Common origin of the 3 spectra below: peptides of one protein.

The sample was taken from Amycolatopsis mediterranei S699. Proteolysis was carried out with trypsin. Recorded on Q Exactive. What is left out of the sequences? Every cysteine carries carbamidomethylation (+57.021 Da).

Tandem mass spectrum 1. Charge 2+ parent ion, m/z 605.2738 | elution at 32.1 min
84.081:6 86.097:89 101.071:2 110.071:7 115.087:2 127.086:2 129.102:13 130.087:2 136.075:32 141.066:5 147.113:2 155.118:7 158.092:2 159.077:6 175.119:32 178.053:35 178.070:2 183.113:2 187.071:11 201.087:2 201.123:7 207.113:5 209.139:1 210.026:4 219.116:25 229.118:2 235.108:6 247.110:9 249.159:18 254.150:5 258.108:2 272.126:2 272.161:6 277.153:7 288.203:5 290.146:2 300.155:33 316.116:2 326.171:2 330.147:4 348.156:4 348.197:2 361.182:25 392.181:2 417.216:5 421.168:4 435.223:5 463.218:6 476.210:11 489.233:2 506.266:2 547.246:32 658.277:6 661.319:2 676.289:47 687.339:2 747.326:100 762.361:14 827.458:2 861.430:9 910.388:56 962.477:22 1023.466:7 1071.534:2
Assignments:
y1	175.119
y2	290.146
y3	361.182
y4	476.210
y5	547.246
y6	676.289
y7	747.326
y8	910.388
y9	1023.466
b2	187.071
b3	300.155
b4	463.218
y1-NH3	158.092
y6-H2O	658.277
a2	159.077
a3	272.161
a4	435.223
int AE	201.087
int DL-CO	201.123
int YA-CO	207.113
int DL	229.118
int YA	235.108
int LY-CO	249.159
int ADA	258.108
int AEA	272.126
int LY	277.153
int EAD	316.116
int DLY	392.181
immonium L/I	86.097
immonium Y	136.075
Call: ADLYAEADADR [very strong, 99%]

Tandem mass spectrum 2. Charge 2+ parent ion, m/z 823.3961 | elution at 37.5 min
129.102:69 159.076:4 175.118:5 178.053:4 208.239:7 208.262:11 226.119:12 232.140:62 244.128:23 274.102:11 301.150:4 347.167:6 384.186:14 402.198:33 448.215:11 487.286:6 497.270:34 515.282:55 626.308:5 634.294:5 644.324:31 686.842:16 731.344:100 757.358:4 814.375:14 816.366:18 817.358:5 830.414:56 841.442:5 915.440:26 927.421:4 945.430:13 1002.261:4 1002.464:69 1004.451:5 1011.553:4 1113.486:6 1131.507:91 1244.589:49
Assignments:
y1	175.118
y2	232.140
y3	347.167
y4	448.215
y5	634.294
y6	731.344
y7	830.414
y9	1002.464
y10	1131.507
y11	1244.589
y12 2+	686.842
b2	159.076
b3	274.102
b4	402.198
b5	515.282
b6	644.324
b8	816.366
b9	915.440
y10-H2O	1113.486
b4-H2O	384.186
b5-H2O	497.270
b6-H2O	626.308
a5	487.286
int DK	244.128
int GDK	301.150
Call: TGDKLEGDVPWTDGR [very strong, 99%]

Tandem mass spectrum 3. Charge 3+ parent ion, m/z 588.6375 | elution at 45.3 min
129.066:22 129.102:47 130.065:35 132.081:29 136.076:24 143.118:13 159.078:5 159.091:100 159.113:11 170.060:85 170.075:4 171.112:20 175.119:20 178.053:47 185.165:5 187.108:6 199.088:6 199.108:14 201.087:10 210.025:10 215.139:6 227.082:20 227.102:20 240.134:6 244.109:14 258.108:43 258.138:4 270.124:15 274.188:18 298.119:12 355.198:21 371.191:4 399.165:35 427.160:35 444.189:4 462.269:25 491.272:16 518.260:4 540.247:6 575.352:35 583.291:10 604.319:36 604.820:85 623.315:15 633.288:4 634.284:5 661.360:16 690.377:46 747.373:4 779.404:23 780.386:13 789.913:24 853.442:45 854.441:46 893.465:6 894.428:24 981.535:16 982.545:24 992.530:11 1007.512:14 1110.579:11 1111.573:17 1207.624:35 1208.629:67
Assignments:
y1	175.119
y4	462.269
y5	575.352
y6	690.377
y7	853.442
y8	981.535
y8 2+	491.272
y9	1110.579
y10	1207.624
y10 2+	604.319
b2	244.109
b4	444.189
b8-NH3	894.428
int GAE	258.108
int PEK	355.198
int GAEI	371.191
int PEKY	518.260
int PEKYD	633.288
immonium Y	136.076
immonium W	159.091
y7 isotope	854.441
Call: WGAEIPEKYDLSSLR [very strong, 99%]

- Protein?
  Acetyl-coenzyme A synthetase (acsA, A0A9R0P7A7).

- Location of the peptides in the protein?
  ADLYAEADADR (32-42), TGDKLEGDVPWTDGR (225-239), WGAEIPEKYDLSSLR (374-388).

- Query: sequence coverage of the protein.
  6% (41 of 660 residues).